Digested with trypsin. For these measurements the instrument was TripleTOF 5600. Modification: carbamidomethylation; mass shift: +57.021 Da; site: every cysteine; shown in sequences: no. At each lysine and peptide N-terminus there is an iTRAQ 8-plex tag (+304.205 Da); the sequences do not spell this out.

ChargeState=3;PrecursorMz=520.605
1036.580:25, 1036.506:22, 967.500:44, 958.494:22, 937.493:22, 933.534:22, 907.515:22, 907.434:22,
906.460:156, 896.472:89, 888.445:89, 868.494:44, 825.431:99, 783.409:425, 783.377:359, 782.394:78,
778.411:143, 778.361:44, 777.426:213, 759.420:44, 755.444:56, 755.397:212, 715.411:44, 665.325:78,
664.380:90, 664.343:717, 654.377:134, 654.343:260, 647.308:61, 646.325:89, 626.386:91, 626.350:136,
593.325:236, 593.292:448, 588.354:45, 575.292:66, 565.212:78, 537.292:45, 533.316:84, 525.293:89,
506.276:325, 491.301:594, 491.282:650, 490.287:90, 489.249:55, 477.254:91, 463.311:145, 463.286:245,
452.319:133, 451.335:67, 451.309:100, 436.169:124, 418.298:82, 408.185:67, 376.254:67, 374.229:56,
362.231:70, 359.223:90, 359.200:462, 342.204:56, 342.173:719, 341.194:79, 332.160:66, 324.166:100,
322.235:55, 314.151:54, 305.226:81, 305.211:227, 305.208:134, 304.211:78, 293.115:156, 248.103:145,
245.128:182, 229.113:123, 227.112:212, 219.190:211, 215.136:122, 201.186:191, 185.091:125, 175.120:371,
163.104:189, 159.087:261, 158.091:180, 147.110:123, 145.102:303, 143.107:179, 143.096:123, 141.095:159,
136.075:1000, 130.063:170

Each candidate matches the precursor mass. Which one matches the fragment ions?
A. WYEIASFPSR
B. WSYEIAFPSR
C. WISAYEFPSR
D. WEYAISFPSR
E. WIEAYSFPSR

WYEIASFPSR, choice A.

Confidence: 99%
What each peak is: 175.120 [y1], 359.200 [y3], 506.276 [y4], 593.292 [y5], 664.343 [y6], 777.426 [y7], 906.460 [y8], 491.301 [b1], 654.343 [b2], 783.409 [b3], 896.472 [b4], 967.500 [b5], 158.091 [y1-NH3], 245.128 [y2-NH3], 341.194 [y3-H2O], 342.173 [y3-NH3], 489.249 [y4-NH3], 575.292 [y5-H2O], 646.325 [y6-H2O], 647.308 [y6-NH3], 324.166 [y6-NH3++], 759.420 [y7-H2O], 888.445 [y8-H2O], 1036.506 [b6-H2O], 463.286 [a1], 626.350 [a2], 755.397 [a3], 868.494 [a4], 185.091 [PS internal], 293.115 [YE internal], 314.151 [SFP-H2O internal], 332.160 [SFP internal], 136.075 [imm. Y], 305.211 [tag ion]